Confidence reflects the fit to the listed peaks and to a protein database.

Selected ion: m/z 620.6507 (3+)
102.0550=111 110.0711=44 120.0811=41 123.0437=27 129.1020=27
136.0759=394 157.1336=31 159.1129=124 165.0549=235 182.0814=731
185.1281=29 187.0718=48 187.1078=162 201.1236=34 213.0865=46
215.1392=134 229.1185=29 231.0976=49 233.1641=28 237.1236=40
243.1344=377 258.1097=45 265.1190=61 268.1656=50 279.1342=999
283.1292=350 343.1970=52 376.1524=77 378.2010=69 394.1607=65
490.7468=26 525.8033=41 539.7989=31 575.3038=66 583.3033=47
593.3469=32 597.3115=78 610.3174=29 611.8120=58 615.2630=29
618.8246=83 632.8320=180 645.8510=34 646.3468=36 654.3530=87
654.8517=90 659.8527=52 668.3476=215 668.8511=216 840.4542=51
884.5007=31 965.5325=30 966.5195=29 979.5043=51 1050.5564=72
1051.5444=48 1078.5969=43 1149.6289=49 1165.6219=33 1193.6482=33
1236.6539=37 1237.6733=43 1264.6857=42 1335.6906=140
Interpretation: VSVGIHKEDIDAAIETY
Est. probability: 0.99
Molecular formula: C82H130N20O29
Error: -0.5 ppm
Protein: Ribonucleoside-diphosphate reductase large subunit (RRM1, P23921)
Protein positions: 174-190
Protein's organism: Homo sapiens
Order not shown by the fragments: V1-S2, V3-G4, I5-H6, K7-I10, I14-E15
Ions assigned:
* 102.0550 = Imm-E
* 110.0711 = Imm-H
* 136.0759 = Imm-Y
* 157.1336 = internal AI-28
* 159.1129 = a2
* 182.0814 = y1
* 185.1281 = internal AI
* 187.0718 = internal DA
* 187.1078 = b2
* 201.1236 = internal DI-28
* 213.0865 = internal ET-18
* 215.1392 = internal IE-28
* 229.1185 = internal DI
* 231.0976 = internal ET
* 243.1344 = internal IE
* 258.1097 = internal DAA
* 265.1190 = y2-18
* 268.1656 = b3-18
* 283.1292 = y2
* 343.1970 = b4
* 394.1607 = y3-18
* 539.7989 = b10^2
* 593.3469 = b6
* 597.3115 = b11^2
* 632.8320 = b12^2
* 668.3476 = b13^2
* 668.8511 = b13^2 iso1
* 1078.5969 = b10
* 1335.6906 = b13

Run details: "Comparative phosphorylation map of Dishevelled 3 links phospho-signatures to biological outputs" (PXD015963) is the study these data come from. Sample origin: Homo sapiens. Experimental condition: strain: HEK293T; material: cells, anti-FLAG immunoprecipitate (DVL3 gel band); genotype: FLAG-DVL3 overexpression; treatment: Aurora A co-expression; extract: unenriched digest. The proteins were cleaved with trypsin. Acquisition details: instrument LTQ Orbitrap Elite, fragmentation HCD.